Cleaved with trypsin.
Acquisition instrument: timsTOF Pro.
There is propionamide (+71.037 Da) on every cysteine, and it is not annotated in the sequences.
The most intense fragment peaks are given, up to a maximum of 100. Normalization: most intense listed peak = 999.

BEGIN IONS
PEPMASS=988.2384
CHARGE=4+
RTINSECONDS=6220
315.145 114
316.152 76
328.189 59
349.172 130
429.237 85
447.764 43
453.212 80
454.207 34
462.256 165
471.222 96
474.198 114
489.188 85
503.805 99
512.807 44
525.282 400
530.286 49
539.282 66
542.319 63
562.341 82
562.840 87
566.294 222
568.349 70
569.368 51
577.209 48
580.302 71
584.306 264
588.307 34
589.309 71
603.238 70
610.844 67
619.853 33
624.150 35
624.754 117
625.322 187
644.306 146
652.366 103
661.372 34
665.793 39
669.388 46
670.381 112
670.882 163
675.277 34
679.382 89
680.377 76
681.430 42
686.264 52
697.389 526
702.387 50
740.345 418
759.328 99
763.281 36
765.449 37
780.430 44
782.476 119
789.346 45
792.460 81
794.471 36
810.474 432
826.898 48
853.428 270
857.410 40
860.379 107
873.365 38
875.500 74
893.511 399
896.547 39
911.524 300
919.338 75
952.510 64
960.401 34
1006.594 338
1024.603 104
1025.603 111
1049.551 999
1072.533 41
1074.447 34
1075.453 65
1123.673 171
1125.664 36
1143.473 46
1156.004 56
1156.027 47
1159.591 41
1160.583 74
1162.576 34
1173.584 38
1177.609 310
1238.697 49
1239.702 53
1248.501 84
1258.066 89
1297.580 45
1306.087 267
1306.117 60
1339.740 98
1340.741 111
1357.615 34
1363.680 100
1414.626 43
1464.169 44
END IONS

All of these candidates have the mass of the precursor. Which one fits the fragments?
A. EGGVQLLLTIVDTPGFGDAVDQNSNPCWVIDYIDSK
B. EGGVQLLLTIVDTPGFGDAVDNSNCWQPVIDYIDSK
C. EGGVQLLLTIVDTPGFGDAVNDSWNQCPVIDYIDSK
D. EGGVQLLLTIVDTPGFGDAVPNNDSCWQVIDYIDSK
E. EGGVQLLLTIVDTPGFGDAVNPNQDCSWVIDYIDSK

It's B: EGGVQLLLTIVDTPGFGDAVDNSNCWQPVIDYIDSK. b and y ion matches: 16 for A, 21 for B, 18 for C, 16 for D and 16 for E.

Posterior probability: 99%
Assignments: WQ internal at 315.145, VDT internal at 316.152, IVD internal at 328.189, y_3+ at 349.172, TIVD internal at 429.237, b_5-H2O+ at 453.212, y_4+ at 462.256, b_5+ at 471.222, PGFGD internal at 474.198, y_9++ at 525.282, b_6-H2O+ at 566.294, y_10-H2O++ at 580.302, b_6+ at 584.306, PVIDY internal at 588.307, y_10++ at 589.309, NCWQ internal at 603.238, y_5+ at 625.322, b_7-H2O+ at 679.382, b_7+ at 697.389, y_6+ at 740.345, a_8+ at 782.476, b_8-H2O+ at 792.460, b_8+ at 810.474, y_7+ at 853.428, b_9-H2O+ at 893.511, b_9+ at 911.524, y_8+ at 952.510, b_10-H2O+ at 1006.594, b_10+ at 1024.603, b_10+ isotope at 1025.603, y_9+ at 1049.551, b_11+ at 1123.673, y_10-H2O+ at 1159.591, y_10-NH3+ at 1160.583, y_10+ at 1177.609, b_12+ at 1238.697, b_12+ isotope at 1239.702, y_23-NH3++ at 1297.580, y_23++ at 1306.087, b_13+ at 1339.740, b_13+ isotope at 1340.741, y_11+ at 1363.680